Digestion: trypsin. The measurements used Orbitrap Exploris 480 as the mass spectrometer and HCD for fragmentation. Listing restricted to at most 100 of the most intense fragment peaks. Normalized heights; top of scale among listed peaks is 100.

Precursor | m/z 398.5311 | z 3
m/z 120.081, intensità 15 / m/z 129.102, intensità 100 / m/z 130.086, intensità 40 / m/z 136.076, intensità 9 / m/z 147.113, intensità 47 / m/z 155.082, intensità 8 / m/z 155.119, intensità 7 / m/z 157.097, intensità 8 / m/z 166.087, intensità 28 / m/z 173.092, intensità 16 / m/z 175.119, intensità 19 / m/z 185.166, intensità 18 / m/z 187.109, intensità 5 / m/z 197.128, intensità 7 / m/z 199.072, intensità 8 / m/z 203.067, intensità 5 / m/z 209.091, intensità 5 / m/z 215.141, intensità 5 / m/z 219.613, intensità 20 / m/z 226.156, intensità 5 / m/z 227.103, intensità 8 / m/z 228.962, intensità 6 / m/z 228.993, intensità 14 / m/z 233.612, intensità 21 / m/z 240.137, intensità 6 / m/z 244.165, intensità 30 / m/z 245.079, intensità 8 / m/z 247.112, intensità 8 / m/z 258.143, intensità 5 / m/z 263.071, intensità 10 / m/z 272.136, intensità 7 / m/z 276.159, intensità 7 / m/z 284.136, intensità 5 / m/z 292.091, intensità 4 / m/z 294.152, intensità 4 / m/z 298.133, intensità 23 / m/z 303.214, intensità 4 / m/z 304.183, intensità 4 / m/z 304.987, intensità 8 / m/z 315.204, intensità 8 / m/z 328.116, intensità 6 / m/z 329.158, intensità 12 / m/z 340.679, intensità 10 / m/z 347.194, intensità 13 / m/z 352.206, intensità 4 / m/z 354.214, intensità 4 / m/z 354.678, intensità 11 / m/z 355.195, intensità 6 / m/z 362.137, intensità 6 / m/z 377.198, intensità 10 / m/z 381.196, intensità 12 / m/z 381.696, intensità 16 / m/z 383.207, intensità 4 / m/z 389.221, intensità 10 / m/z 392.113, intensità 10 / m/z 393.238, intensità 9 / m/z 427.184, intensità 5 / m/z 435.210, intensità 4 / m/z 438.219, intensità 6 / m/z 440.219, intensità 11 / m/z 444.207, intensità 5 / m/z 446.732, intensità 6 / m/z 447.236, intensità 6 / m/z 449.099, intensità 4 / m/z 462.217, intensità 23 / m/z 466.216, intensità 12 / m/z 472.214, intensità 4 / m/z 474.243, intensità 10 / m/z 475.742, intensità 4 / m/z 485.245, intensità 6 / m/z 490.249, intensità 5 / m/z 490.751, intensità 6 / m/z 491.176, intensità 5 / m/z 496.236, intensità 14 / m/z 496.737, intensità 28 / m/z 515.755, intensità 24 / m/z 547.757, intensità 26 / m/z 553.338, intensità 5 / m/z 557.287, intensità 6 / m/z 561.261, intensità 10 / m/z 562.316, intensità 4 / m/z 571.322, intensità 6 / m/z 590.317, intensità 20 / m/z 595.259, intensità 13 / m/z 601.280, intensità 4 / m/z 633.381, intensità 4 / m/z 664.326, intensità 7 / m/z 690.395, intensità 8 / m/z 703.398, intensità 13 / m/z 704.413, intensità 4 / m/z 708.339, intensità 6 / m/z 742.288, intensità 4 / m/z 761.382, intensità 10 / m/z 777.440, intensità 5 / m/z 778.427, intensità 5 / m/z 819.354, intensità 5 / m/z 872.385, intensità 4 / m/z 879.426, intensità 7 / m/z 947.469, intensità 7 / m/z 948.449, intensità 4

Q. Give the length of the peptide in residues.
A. Number of residues: 10.

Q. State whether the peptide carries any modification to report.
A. Yes, the peptide bears oxidation on M2.

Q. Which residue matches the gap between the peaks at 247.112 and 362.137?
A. Taking the difference yields 115.025, in agreement with aspartate (D), residue mass 115.027.

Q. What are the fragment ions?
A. 129.10 (y1-H2O) | 130.09 (y1-NH3) | 147.11 (y1) | 247.11 (b2) | 258.14 (y2-H2O) | 276.16 (y2) | 347.19 (y3) | 352.21 (y6++) | 362.14 (b3) | 377.20 (precursor-CH4SO+++) | 392.11 (int. M[Oxidation]DE) | 427.18 (b4-CH4SO) | 444.21 (y4-H2O) | 462.22 (y4) | 474.24 (y8++) | 491.18 (b4) | 515.76 (y9-CH4SO++) | 547.76 (y9++) | 590.32 (y5) | 703.40 (y6) | 947.47 (y8)

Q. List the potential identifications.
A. VM[Oxidation]DEIKDAEK (very likely, 90%)

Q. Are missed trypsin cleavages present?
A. Cleavage was missed after K6, for a total of 1.

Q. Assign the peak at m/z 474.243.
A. At m/z 474.243: y8++, corresponding to the last 8 residues (DEIKDAEK), charge 2+.

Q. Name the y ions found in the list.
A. y1, y2, y3, y4, y5, y6, y8 and y9.

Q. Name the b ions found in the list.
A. b2, b3 and b4.